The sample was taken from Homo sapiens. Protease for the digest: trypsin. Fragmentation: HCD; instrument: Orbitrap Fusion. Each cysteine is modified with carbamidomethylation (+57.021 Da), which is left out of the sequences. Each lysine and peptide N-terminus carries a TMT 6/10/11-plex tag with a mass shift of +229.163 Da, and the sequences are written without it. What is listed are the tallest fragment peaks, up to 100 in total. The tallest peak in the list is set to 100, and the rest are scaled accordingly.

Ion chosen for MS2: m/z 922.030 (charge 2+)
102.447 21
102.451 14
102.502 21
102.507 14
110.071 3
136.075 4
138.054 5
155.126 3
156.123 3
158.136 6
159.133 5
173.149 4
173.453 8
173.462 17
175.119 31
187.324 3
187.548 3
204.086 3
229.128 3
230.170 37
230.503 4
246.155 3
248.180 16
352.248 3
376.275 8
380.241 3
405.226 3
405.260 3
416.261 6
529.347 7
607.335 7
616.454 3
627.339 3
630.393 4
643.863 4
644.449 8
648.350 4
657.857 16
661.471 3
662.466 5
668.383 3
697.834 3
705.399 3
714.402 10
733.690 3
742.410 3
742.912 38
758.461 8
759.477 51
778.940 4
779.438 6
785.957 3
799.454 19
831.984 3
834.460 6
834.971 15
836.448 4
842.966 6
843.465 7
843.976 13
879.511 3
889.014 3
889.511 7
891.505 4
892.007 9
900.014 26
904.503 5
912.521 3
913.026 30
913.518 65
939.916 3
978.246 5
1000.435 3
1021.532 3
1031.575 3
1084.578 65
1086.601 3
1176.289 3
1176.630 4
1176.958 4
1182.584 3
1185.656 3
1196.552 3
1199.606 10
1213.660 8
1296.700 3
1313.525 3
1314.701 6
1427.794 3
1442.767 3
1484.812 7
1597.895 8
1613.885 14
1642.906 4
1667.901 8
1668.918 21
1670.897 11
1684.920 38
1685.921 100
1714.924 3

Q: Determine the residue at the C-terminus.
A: Arginine (R)

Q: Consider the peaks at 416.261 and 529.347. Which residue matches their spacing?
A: The gap comes to 113.086. The residue that fits is leucine or isoleucine (L/I), residue mass 113.084.

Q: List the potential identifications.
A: GKDYYQTLGLAR
How sure: 99%

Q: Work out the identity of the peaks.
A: 913.518 [precursor-NH3(2+)]; 1084.578 [y9]; 759.477 [b3]; 742.912 [b9(2+)]; 230.170 [intact tag]; 175.119 [y1]; 913.026 [precursor-H2O(2+)]; 799.454 [b10(2+)]; 657.857 [b7(2+)]; 834.971 [b11(2+)]; 1199.606 [y10]; 714.402 [b8(2+)]; 1213.660 [b6]; 1597.895 [b10]; 644.449 [b2]; 607.335 [b6(2+)]; 1484.812 [b9]; 529.347 [y5]; 416.261 [y4]; 779.438 [y11(2+) 13C]; 1314.701 [b7]; 136.075 [imm(Y)]; 630.393 [y6]; 778.940 [y11(2+)]; 616.454 [a2]; 1182.584 [y10-NH3]; 229.128 [y2-NH3]; 1427.794 [b8]; 705.399 [b8-H2O(2+)]; 1296.700 [b7-H2O]; 246.155 [y2]

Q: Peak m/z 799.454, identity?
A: The ion observed at m/z 799.454 is b10(2+). It represents the first 10 residues (GKDYYQTLGL), charge 2+.

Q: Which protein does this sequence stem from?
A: DnaJ homolog subfamily B member 1 (DNAJB1, P25685), residues 2 to 13.

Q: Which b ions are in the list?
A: b2, b3, b6, b7, b8, b9, b10 and b11.

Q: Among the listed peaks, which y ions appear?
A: y1, y2, y4, y5, y6, y9, y10 and y11.